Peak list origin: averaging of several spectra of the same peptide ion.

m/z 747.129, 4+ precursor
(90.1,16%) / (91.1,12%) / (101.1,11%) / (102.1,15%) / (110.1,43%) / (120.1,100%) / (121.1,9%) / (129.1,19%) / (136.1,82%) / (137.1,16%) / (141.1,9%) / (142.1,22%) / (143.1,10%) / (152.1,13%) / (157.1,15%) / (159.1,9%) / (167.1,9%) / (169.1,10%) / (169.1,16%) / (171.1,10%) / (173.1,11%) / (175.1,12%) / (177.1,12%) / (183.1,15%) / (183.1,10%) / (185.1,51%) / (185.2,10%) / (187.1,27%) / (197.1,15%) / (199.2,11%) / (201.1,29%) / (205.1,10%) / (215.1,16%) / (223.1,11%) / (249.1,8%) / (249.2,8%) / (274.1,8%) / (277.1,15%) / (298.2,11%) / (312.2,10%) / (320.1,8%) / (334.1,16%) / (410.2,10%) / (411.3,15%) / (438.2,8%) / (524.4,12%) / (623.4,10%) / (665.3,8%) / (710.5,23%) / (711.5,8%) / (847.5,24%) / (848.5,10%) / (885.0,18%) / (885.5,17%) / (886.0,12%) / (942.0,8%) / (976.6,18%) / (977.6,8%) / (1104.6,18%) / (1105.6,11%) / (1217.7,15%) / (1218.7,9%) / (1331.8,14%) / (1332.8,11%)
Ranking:
  LTN[+0.9840]GFEVTSYIGGEGHN[+0.9840]LQEHSVILIR: 0.30
  LTN[+0.9840]GFEVTSYIGGEGHNLQ[+0.9840]EHSVILIR: 0.20
  LTN[+0.9840]GFEVTSYIGGEGHNLQEHSVILIR[+0.9840]: 0.10
Peak labels (top candidate):
110.1  Imm-H
120.1  Imm-F
136.1  Imm-Y
157.1  y1-18
175.1  y1
187.1  a2
197.1  b2-18
201.1  y3(2+)
215.1  b2
312.2  b3-18

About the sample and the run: The sample originates from Escherichia coli. Fragmentation method: HCD. Fragment m/z values are accurate only to about 0.5.